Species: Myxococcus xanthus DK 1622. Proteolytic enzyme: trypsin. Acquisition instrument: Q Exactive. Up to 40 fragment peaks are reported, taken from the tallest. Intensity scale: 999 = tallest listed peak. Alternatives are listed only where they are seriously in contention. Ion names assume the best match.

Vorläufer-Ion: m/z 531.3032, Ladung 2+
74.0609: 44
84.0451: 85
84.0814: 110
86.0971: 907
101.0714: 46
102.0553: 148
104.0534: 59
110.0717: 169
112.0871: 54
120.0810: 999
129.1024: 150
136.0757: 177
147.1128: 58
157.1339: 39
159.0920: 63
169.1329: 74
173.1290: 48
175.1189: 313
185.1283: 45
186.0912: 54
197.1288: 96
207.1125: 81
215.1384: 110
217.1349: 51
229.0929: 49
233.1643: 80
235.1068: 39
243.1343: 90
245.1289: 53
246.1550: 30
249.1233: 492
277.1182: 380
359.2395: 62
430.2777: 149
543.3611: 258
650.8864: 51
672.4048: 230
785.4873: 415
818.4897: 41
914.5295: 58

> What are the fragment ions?
120.08 [immonium F], 86.10 [immonium L/I], 249.12 [a(2)+], 785.49 [y(7)+], 277.12 [b(2)+], 175.12 [y(1)+], 543.36 [y(5)+], 672.40 [y(6)+], 430.28 [y(4)+], 102.06 [immonium E], 215.14 [internal-EL-CO], 243.13 [internal-EL], 84.05 [immonium E-H2O], 359.24 [y(3)+], 914.53 [y(8)+], 112.09 [immonium R-NH3], 185.13 [internal-LA], 157.13 [internal-LA-CO], 246.16 [y(2)+]

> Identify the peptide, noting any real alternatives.
FELELALAR
Estimated probability: 0.99

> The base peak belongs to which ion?
The annotation at m/z 120.0810 is immonium F, which stands for the immonium ion of phenylalanine.

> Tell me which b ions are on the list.
b2.

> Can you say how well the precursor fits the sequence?
The m/z should be 531.3031 in theory, so the error is +0.1 ppm.

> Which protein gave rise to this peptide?
Non-ribosomal peptide synthetase/polyketide synthase (MXAN_3779, Q1D5W2), residues 12278 to 12286.